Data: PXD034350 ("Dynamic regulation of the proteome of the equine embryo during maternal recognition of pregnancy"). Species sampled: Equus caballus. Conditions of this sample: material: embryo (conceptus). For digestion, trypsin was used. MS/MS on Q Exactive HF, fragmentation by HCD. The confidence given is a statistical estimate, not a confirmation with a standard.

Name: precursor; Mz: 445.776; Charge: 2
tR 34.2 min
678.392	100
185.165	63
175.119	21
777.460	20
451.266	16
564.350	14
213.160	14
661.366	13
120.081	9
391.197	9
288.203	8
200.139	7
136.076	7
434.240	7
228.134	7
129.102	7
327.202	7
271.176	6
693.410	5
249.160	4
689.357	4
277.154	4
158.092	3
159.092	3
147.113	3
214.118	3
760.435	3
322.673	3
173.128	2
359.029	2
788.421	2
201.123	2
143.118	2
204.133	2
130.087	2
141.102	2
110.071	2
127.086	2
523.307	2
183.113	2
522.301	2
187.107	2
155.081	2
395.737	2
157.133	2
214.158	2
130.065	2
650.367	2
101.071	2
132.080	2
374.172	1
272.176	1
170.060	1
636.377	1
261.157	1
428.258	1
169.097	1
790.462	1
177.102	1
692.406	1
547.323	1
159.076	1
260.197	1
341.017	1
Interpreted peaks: 678.392 (y5), 185.165 (a2), 175.119 (y1), 777.460 (y6), 451.266 (y3), 564.350 (y4), 213.160 (b2), 661.366 (y5-NH3), 391.197 (internal NLY), 288.203 (y2), 200.139 (internal NL-CO), 136.076 (imm(Y)), 434.240 (y3-NH3), 228.134 (internal NL), 327.202 (b3), 271.176 (y2-NH3), 249.160 (internal LY-CO), 277.154 (internal LY), 158.092 (y1-NH3), 214.118 (internal VN), 760.435 (y6-NH3), 547.323 (y4-NH3)
Candidates:
1. LVNLYLR | 0.99
Formula: C42H71N11O10
Backbone bonds with an ion: 6 of 6
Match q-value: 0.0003
Measured neutral mass: 889.537 Da